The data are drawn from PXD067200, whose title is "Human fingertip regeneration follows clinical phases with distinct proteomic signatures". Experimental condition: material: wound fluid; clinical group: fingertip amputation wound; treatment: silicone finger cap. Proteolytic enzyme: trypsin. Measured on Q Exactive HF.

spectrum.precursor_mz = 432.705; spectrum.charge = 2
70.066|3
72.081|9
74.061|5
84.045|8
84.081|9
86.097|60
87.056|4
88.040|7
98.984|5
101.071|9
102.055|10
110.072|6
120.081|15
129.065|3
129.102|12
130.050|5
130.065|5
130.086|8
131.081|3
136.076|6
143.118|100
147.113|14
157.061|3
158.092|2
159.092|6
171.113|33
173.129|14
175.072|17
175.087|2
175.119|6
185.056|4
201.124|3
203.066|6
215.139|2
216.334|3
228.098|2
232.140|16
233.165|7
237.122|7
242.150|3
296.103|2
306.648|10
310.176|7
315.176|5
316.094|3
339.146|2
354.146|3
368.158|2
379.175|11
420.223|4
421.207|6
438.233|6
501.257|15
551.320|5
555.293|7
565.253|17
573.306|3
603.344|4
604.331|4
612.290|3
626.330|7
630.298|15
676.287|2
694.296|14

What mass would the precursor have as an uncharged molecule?
That works out to 863.395 Da: (m/z − 1.00728) × 2.

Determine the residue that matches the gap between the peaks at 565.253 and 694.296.
The peaks are 129.043 apart, matching glutamate (E) with residue mass 129.043.

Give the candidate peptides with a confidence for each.
1. GLEWM(+15.99)GR - 99%

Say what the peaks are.
- imm(E-H2O), 84.045
- imm(L/I), 86.097
- imm(E), 102.055
- a2+, 143.118
- y1-NH3+, 158.092
- imm(W), 159.092
- b2+, 171.113
- y1+, 175.119
- y2+, 232.140
- y3-CH4SO+, 315.176
- y3+, 379.175
- y4-CH4SO+, 501.257
- y4+, 565.253
- y5-CH4SO+, 630.298
- y5-H2O+, 676.287
- y5+, 694.296

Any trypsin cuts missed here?
No missed sites.

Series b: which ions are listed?
b2.

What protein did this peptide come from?
Immunoglobulin heavy variable 5-10-1 (IGHV5-10-1, A0A0J9YXX1), residues 63 to 69.